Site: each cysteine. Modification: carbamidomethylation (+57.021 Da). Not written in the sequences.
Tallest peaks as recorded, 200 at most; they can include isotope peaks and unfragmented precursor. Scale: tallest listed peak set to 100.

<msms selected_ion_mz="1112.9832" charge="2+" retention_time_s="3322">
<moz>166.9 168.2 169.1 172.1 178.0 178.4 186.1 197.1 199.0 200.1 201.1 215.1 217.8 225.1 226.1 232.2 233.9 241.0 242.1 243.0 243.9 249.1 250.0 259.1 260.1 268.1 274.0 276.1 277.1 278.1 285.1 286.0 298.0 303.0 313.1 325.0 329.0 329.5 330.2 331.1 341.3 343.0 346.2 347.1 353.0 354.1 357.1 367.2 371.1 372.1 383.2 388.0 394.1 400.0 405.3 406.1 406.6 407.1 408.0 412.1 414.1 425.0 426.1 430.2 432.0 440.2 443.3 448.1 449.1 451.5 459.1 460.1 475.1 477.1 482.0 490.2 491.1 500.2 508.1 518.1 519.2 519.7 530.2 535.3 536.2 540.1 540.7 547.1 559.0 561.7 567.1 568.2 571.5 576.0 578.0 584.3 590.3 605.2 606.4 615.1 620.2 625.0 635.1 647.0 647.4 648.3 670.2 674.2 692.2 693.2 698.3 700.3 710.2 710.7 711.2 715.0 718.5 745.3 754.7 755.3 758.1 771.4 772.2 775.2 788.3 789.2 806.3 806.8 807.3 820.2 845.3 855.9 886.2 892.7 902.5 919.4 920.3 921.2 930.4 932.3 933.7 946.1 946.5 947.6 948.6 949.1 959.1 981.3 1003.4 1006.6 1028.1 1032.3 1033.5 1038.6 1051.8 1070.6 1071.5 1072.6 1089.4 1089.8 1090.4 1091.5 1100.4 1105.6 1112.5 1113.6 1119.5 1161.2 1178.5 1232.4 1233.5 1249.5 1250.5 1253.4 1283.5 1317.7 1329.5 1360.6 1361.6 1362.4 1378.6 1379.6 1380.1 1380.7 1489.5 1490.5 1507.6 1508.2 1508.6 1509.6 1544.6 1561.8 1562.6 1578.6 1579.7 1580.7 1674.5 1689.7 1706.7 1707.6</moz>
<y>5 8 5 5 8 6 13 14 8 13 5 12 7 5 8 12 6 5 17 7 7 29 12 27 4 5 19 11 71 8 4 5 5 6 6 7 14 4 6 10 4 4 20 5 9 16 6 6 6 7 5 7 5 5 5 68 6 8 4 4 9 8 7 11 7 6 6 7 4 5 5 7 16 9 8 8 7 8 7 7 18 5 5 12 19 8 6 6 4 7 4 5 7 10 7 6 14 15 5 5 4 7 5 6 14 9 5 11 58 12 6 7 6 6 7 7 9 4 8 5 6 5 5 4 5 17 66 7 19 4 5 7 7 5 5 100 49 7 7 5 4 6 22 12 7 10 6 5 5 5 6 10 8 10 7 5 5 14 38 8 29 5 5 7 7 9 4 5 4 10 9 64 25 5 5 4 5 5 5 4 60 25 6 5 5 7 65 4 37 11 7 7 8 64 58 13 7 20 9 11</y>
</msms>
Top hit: FEELQAEECGILNGCENGR, probability 99%
Calculated monoisotopic mass: 2223.9525 Da
Error: -0.3 ppm
Observed mass: 2223.952 Da
Fragment assignments: 919.4 = y8 | 277.1 = b2 | 406.1 = b3 | 806.3 = y7 | 1507.6 = y13 | 1578.6 = y14 | 1249.5 = y11 | 1378.6 = y12 | 1579.7 = y14 iso1 | 692.2 = y6 | 920.3 = y8 iso1 | 1089.4 = y10 | 249.1 = a2 | 259.1 = b2-H2O | 1250.5 = y11 iso1 | 1379.6 = y12 iso1 | 1689.7 = y15-NH3 | 346.2 = y3 | 519.2 = b4 | 789.2 = y7-NH3 | 475.1 = y4 | 329.0 = y3-NH3 | 647.4 = b5 | 215.1 = y2-NH3 | 232.2 = y2 | 693.2 = y6 iso1 | 1707.6 = y15 iso1 | 674.2 = y6-H2O | 1232.4 = y11-NH3 | 1032.3 = y9 | 1233.5 = y11-NH3 iso1 | 1706.7 = y15 | 1033.5 = y9 iso1 | 700.3 = b6-H2O | 1490.5 = y13-NH3 | 1360.6 = y12-H2O | 1071.5 = y10-H2O | 1119.5 = b9-NH3

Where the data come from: The proteins underwent trypsin digestion. The spectra were recorded with HCD fragmentation. The fragment scans are low resolution (about ±0.5 m/z).